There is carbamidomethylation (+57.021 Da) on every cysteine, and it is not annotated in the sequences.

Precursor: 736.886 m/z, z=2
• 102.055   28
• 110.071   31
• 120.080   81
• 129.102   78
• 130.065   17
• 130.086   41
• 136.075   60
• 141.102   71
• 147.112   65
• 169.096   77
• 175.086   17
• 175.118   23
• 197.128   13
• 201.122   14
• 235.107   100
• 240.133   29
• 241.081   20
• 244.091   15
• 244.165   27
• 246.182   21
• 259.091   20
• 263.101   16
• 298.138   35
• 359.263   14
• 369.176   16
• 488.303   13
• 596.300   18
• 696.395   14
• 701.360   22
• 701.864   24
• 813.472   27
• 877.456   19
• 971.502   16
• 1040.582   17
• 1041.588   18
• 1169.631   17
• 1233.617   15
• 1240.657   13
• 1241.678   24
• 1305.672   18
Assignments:
y1 147.112
y2 246.182
y3 359.263
y4 488.303
y7 877.456
y10 1233.617
y12++ 701.360
b2 169.096
b3 240.133
b4 369.176
b6 596.300
y1-H2O 129.102
y1-NH3 130.086
y7-CH4SO 813.472
y10-CH4SO 1169.631
a2 141.102
internal-PAE 298.138
imm. E 102.055
y12++ isotope 701.864
Interpretation: APAENIM[Oxidation]ELELVK (confident)
Elemental formula: C64H109N15O22S | Calculated monoisotopic mass: 1471.7592 Da | Taxon: Mytilus edulis | Observed mass: 1471.757 Da

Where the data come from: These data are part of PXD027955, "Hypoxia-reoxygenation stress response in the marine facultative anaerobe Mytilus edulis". Species of origin: Mytilus edulis. Sample conditions: material: digestive gland mitochondria; extract: phosphoprotein enrichment; treatment: normoxic control. Proteins were subjected to digestion with trypsin. Acquired on Q Exactive.